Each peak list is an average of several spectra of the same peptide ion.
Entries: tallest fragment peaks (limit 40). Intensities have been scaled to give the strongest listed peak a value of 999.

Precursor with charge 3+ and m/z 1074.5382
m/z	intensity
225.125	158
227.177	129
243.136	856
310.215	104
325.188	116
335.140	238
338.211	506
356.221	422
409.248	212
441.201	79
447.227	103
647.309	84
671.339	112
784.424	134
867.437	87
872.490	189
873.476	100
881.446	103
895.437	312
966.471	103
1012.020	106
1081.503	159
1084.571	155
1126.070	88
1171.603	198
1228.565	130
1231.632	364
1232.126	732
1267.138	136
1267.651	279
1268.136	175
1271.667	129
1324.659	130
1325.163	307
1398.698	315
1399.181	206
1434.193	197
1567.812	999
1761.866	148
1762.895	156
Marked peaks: 243.136 b2; 1232.126 y23²⁺ 13C; 338.211 b3-H2O; 356.221 b3; 1231.632 y23²⁺; 1325.163 y25²⁺ 13C; 1267.651 y24²⁺ 13C; 409.248 b4-H2O; 1268.136 y24²⁺ 13C2; 225.125 b2-H2O; 1762.895 y17 13C; 1761.866 y17; 1267.138 y24²⁺; 1324.659 y25²⁺; 881.446 y17²⁺; 447.227 int. LAFD; 441.201 int. PDLD
Candidate sequences:
1. ELLAFDAPDLDLFHPADVSPDEAIELAARA (0.60)
2. something else (0.40)

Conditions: organism=Escherichia coli. Frag. method: HCD.